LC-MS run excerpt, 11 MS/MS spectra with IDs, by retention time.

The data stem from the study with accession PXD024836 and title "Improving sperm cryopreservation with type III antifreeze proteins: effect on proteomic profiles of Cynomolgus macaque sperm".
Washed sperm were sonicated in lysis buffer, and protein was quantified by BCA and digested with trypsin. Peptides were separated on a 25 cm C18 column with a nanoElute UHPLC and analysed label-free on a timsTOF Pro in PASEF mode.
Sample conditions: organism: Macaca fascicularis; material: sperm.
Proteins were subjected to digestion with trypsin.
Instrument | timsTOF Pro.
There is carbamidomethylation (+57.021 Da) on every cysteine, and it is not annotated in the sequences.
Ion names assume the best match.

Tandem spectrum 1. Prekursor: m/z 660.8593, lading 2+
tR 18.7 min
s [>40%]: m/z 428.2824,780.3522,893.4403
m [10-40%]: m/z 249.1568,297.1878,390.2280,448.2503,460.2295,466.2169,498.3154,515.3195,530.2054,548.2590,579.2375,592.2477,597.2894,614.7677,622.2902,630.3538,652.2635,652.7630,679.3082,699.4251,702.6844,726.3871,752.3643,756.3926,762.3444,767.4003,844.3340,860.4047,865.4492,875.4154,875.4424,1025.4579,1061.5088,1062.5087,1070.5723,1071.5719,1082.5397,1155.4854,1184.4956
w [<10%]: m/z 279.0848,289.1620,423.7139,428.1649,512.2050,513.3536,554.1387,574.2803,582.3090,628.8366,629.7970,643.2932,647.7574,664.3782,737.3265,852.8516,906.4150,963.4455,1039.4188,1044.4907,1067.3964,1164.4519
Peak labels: 297.1878 PAK internal, 428.2824 y4, 622.2902 b6, 679.3082 b7, 699.4251 y7, 752.3643 a8, 762.3444 b8-H2O, 780.3522 b8, 865.4492 a9, 893.4403 b9, 1044.4907 b11-NH3, 1070.5723 y11, 1071.5719 y11+i
Suggested sequence: HLGGQEGTIPAKL, 90%
Calculated monoisotopic mass: 1319.7197 Da; Precursor error: -11.9 ppm; Share of listed intensity explained: 43%

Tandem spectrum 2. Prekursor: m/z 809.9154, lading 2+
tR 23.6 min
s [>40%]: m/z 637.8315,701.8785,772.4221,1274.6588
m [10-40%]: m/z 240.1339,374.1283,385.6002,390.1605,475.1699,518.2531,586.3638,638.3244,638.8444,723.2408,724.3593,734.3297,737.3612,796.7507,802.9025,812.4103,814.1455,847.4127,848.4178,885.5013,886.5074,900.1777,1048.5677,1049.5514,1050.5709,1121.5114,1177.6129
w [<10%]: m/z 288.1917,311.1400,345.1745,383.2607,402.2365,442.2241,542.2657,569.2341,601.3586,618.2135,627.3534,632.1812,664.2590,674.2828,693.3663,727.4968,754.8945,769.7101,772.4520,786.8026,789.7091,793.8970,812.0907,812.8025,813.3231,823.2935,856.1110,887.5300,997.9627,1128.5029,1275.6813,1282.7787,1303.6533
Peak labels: 345.1745 b3, 390.1605 PEY internal, 442.2241 b4, 518.2531 KPEY internal, 586.3638 y5, 637.8315 y11(2+), 693.3663 y12-NH3(2+), 701.8785 y12(2+), 734.3297 b6, 772.4221 y7, 847.4127 b7, 885.5013 y8, 886.5074 y8+i, 1048.5677 y9, 1177.6129 y10, 1274.6588 y11
Suggested sequence: SEKPEYIGEAQVLR, 99%
Calculated monoisotopic mass: 1617.8362 Da; Precursor error: -12.3 ppm; Share of listed intensity explained: 51%

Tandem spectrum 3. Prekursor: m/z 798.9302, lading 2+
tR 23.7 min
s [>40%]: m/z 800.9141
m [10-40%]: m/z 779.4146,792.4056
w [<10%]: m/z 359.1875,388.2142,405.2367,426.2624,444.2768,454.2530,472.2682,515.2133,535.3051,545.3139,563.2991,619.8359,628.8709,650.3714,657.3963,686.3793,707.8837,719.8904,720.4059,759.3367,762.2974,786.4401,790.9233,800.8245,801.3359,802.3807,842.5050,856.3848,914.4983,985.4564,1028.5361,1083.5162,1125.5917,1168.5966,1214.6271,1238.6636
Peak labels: 359.1875 b4, 388.2142 y4, 444.2768 a5, 454.2530 b5-H2O, 472.2682 b5, 563.2991 y10(2+), 619.8359 y11(2+), 657.3963 y6, 719.8904 y13(2+), 786.4401 y7, 914.4983 y8, 1028.5361 y9, 1125.5917 y10, 1238.6636 y11
Suggested sequence: SALSLPNQELRPGSK, 90%
Calculated monoisotopic mass: 1595.8631 Da; Precursor error: -10.8 ppm; Share of listed intensity explained: 16%

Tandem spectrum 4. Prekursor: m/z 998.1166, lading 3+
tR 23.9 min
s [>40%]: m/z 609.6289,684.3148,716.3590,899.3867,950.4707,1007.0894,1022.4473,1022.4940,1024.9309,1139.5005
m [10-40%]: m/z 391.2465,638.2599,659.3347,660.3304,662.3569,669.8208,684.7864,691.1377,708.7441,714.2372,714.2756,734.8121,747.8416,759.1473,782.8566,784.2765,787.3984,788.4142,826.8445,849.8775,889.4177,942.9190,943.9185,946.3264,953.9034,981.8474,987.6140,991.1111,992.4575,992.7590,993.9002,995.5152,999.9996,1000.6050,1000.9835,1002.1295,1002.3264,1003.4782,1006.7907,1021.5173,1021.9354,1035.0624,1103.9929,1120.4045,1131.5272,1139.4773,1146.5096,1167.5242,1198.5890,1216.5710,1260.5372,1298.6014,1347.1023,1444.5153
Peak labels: 659.3347 y6, 684.3148 y14(2+), 684.7864 b12(2+), 714.2756 b7-NH3, 716.3590 y7, 787.3984 y8, 899.3867 b17(2+), 942.9190 b18(2+), 950.4707 y9, 992.4575 precursor-NH3(3+), 1003.4782 y10-H2O, 1021.5173 y10, 1021.9354 b20(2+), 1131.5272 y22(2+), 1167.5242 b23(2+), 1216.5710 y24(2+), 1260.5372 b25(2+)
Suggested sequence: DQSETGLHKPCDVSAATSSAYAGGEGIQR, 90%
Calculated monoisotopic mass: 2991.3628 Da; Precursor error: -11.6 ppm; Share of listed intensity explained: 30%

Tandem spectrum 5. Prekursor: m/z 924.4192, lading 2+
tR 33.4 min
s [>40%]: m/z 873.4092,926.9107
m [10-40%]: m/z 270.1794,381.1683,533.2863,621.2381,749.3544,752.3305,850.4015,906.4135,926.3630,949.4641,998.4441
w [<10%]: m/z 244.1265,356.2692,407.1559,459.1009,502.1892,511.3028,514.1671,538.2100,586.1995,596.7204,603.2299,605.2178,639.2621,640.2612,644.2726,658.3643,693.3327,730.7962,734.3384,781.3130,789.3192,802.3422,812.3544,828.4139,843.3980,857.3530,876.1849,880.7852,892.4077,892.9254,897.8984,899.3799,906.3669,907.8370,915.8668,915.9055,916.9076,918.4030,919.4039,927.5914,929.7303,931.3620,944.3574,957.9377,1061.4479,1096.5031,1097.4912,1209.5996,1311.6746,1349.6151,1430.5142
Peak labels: 533.2863 y5, 538.2100 b5, 621.2381 b6-H2O, 639.2621 b6, 734.3384 b7-H2O, 749.3544 y7, 752.3305 b7, 850.4015 y8, 899.3799 b8, 915.9055 precursor-NH3(2+), 949.4641 y9, 998.4441 b9, 1096.5031 y10, 1209.5996 y11
Suggested sequence: STGYETLM[Oxidation]VTSEDGITK, 90%
Calculated monoisotopic mass: 1846.8506 Da; Precursor error: -14.5 ppm; Share of listed intensity explained: 23%

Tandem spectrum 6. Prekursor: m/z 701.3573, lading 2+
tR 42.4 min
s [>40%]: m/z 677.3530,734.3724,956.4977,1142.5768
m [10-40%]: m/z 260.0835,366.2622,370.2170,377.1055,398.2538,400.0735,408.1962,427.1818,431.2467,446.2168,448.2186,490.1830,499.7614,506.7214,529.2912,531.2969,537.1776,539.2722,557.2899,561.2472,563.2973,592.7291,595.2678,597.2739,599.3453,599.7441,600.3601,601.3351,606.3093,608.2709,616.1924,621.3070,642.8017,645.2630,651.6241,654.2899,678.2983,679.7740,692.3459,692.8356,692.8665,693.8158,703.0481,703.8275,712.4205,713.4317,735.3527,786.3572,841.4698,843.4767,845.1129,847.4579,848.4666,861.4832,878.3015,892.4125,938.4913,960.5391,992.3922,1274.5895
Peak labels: 446.2168 b3, 506.7214 b8-NH3(2+), 561.2472 b4, 599.3453 y5, 692.3459 precursor-H2O(2+), 841.4698 y7, 938.4913 y8-H2O, 956.4977 y8, 1142.5768 y9
Suggested sequence: KMWDELPEVVR, 90%
Calculated monoisotopic mass: 1400.7122 Da; Precursor error: -8.7 ppm; Share of listed intensity explained: 23%

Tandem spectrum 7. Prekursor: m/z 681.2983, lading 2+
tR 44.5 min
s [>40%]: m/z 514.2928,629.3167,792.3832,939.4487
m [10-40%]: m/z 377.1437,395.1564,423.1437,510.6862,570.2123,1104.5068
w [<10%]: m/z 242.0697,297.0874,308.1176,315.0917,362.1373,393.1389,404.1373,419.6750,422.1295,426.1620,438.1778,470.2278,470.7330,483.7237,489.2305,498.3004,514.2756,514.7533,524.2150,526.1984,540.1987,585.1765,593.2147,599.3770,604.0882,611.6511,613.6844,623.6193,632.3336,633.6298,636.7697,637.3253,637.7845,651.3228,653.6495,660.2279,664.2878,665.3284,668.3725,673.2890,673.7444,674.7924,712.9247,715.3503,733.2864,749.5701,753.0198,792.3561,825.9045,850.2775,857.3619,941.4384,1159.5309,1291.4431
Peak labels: 423.1437 b4, 426.1620 FYD internal, 470.2278 y7(2+), 489.2305 YDPI internal, 514.2928 y4, 570.2123 b5, 629.3167 y5, 733.2864 b6, 792.3832 y6, 939.4487 y7, 1159.5309 y9
Suggested sequence: DSGYFYDPIER, 99%
Calculated monoisotopic mass: 1360.5935 Da; Precursor error: -8.4 ppm; Share of listed intensity explained: 51%

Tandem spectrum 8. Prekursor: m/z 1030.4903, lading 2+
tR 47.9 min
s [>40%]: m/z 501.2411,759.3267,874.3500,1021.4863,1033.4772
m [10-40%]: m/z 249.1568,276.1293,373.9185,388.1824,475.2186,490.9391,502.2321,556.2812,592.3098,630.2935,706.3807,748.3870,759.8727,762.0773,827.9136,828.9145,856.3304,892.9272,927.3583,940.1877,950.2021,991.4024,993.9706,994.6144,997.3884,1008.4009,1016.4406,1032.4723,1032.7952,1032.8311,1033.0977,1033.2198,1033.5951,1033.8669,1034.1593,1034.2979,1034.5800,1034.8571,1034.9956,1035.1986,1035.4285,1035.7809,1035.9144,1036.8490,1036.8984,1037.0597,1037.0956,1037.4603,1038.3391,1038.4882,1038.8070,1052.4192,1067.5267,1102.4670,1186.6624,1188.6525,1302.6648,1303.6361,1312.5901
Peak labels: 249.1568 a2, 388.1824 b3-H2O, 475.2186 b4-H2O, 501.2411 y3, 630.2935 y4, 748.3870 b6, 759.3267 y5, 827.9136 y13(2+), 856.3304 y6-H2O, 874.3500 y6, 1021.4863 precursor-H2O(2+), 1102.4670 y8, 1186.6624 b10, 1312.5901 y10
Suggested sequence: YLESVRPLLDDEEYYR, 90%
Calculated monoisotopic mass: 2058.9898 Da; Precursor error: -11.5 ppm; Share of listed intensity explained: 33%

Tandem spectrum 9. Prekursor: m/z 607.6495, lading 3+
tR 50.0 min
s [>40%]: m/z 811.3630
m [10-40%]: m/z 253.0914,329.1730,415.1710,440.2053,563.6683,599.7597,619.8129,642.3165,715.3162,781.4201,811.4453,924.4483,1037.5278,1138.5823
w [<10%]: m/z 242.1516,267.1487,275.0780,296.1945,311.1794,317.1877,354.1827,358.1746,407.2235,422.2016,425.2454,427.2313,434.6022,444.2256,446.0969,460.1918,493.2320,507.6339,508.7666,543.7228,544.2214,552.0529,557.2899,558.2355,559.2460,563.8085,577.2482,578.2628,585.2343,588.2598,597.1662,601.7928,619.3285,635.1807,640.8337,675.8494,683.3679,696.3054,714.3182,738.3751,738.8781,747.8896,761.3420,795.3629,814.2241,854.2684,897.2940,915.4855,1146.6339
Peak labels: 444.2256 y3-H2O, 559.2460 y4-H2O, 577.2482 y4, 619.3285 y10(2+), 683.3679 b6, 696.3054 y5-H2O, 714.3182 y5, 738.3751 y12-H2O(2+), 738.8781 y12-NH3(2+), 811.3630 y6, 924.4483 y7, 1037.5278 y8, 1138.5823 y9
Suggested sequence: VDLQQVTIIPHDEWK, 90%
Calculated monoisotopic mass: 1819.9468 Da; Precursor error: -11.1 ppm; Share of listed intensity explained: 37%

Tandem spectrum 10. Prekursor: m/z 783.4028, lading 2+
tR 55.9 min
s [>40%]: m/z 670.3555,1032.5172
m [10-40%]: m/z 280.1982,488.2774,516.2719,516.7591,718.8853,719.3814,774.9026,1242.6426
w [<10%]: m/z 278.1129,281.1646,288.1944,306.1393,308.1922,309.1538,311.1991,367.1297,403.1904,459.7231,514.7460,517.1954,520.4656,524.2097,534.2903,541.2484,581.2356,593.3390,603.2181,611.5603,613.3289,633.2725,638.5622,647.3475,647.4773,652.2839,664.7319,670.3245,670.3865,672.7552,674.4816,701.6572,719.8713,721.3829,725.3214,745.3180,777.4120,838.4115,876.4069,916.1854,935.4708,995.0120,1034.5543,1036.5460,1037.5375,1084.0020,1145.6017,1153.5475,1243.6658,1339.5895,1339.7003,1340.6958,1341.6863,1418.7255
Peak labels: 288.1944 y2, 306.1393 b3-H2O, 308.1922 PPL internal, 309.1538 PPN internal, 403.1904 b4-H2O, 459.7231 y8-NH3(2+), 516.2719 b5-H2O, 516.7591 y9(2+), 534.2903 b5, 593.3390 y5, 613.3289 b6-H2O, 670.3555 y12(2+), 718.8853 y13(2+), 719.3814 y13(2+)+i, 774.9026 precursor-NH3(2+), 838.4115 y7, 935.4708 y8, 1032.5172 y9, 1145.6017 y10, 1242.6426 y11, 1339.7003 y12, 1340.6958 y12+i, 1418.7255 y13-H2O
Suggested sequence: EPPPLPPNMTFGIR, 99%
Calculated monoisotopic mass: 1564.8072 Da; Precursor error: -10.3 ppm; Share of listed intensity explained: 63%

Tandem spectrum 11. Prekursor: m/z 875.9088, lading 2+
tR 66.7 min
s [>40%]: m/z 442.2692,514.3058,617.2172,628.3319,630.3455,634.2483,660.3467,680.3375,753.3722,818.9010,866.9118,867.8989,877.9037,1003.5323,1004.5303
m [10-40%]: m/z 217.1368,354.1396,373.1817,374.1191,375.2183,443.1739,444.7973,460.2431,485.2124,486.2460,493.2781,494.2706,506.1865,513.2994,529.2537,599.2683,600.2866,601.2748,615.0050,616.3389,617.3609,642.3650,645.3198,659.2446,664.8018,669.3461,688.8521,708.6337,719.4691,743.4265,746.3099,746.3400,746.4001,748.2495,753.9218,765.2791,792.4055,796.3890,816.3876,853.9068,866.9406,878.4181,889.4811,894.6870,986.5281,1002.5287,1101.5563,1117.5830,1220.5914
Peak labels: 375.2183 y3, 486.2460 y4-NH3, 506.1865 b4, 617.2172 b5-NH3, 634.2483 b5, 748.2495 b6-NH3, 765.2791 b6, 866.9118 precursor-H2O(2+), 986.5281 y8, 1117.5830 y9
Suggested sequence: QDFDQMLQEIQEVK, 90%
Calculated monoisotopic mass: 1749.8244 Da; Precursor error: -12.2 ppm; Share of listed intensity explained: 16%